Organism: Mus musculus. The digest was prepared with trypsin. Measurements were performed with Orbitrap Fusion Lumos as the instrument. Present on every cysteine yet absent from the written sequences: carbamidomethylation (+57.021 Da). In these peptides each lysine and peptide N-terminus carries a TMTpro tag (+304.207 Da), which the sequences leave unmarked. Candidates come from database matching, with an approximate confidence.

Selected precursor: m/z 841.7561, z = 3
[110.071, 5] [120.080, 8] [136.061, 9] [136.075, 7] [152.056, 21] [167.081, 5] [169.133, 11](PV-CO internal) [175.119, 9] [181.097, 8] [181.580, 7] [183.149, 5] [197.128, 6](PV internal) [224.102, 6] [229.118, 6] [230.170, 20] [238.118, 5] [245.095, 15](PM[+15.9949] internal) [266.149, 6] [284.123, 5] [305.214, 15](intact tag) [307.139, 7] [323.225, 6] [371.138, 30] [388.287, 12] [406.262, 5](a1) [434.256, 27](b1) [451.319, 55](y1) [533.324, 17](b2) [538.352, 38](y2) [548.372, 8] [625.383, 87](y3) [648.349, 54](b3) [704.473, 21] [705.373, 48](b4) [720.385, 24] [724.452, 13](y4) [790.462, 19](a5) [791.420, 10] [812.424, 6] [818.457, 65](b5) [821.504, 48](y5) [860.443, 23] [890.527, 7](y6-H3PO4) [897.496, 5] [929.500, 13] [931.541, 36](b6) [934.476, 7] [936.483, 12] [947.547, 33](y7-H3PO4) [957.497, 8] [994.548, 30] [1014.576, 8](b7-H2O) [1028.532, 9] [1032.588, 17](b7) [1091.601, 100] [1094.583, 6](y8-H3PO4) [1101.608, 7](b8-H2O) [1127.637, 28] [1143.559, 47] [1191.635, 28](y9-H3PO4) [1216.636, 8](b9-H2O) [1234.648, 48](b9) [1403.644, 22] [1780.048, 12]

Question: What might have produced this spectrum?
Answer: EVDGLLTSDPM[+15.9949]GS[+79.9663]PVSSK (99%)

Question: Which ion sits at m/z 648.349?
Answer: m/z 648.349, ion b3, the first 3 residues (EVD), charge 1+.